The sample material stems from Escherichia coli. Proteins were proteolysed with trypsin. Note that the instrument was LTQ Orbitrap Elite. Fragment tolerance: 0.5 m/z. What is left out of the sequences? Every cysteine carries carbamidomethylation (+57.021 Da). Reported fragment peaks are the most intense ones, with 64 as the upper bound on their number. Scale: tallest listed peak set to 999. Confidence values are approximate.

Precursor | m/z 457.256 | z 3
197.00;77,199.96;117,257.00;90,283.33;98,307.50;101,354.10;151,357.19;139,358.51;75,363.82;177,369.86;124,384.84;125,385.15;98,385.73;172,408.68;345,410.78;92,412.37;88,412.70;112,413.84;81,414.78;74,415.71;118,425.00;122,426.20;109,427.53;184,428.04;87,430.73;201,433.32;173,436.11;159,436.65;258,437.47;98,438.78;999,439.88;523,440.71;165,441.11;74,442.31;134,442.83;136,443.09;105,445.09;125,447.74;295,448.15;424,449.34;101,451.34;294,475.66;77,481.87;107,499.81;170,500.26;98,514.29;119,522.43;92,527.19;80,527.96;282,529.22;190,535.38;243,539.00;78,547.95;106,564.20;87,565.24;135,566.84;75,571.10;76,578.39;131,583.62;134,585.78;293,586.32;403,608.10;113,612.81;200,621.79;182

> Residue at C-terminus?
R (arginine).

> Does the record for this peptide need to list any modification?
Negative.

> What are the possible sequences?
AGATADLGVSVRPR (99%)

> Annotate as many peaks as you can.
199.96 b3 | 385.73 y7(2+) | 442.31 y8(2+) | 499.81 y9(2+) | 527.19 y4 | 535.38 y10(2+) | 586.32 y11(2+)

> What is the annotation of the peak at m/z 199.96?
The peak at m/z 199.96 is assigned to b3, which represents the first 3 residues (AGA), charge 1+.

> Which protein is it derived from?
tRNA N6-adenosine threonylcarbamoyltransferase (tsaD, Q8XBK3), residues 315 to 328.

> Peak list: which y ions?
y4, y7, y8, y9, y10 and y11.

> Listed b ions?
b3.